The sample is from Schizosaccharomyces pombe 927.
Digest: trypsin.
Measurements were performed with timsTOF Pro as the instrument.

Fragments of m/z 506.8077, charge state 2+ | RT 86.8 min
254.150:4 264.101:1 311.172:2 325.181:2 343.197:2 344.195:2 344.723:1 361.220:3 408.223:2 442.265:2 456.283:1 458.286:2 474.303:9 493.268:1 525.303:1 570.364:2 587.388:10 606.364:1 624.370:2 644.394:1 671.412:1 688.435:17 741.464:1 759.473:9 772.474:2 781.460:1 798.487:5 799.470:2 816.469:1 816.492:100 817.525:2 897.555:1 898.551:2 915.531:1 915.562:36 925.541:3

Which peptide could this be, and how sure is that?
PVGATLLSVR
Est. probability: 0.99

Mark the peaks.
254.150 b3, 343.197 int. GATL, 344.195 y3-NH3, 344.723 y6++, 361.220 y3, 408.223 b5-H2O, 458.286 y9++, 474.303 y4, 570.364 y5-NH3, 587.388 y5, 671.412 y6-NH3, 688.435 y6, 741.464 y7-H2O, 759.473 y7, 798.487 y8-H2O, 799.470 y8-NH3, 816.492 y8, 897.555 y9-H2O, 915.562 y9

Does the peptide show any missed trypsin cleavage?
None.

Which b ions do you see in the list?
b3.